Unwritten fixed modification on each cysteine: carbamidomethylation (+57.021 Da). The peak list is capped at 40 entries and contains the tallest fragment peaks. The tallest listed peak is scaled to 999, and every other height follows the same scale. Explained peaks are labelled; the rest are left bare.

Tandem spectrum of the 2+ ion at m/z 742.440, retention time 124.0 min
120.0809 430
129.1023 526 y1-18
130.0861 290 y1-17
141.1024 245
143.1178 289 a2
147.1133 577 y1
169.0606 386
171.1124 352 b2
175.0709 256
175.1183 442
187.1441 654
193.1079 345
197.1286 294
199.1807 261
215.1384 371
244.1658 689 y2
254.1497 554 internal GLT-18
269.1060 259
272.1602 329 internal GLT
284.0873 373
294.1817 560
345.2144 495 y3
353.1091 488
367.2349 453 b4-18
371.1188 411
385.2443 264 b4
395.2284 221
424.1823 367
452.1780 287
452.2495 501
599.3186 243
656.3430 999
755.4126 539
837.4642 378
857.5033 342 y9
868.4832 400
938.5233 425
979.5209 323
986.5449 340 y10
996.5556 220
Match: IGLTLEGTAAIVTPK
Probability correct: 95%
Lower-ranked matches: n/a
PTMs: none | Monoisotopic mass: 1482.8657 Da | Bond coverage: 7 of 14 | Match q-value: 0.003 | From protein: Secreted 5'-nucleotidase (PMI0047, B4F2Y3) | Residues: 180-194

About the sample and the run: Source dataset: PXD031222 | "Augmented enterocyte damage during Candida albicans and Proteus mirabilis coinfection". Organisms in this study: Candida albicans and Proteus mirabilis HI4320. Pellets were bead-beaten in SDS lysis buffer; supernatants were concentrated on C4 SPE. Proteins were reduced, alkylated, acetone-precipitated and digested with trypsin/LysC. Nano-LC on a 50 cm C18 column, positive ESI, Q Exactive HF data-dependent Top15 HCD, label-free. Experimental condition: strain: HI4320; medium: KBM cell culture medium; treatment: none (unconditioned medium); time: 5 h. Digestion was done with trypsin. Spectra were acquired on Q Exactive HF.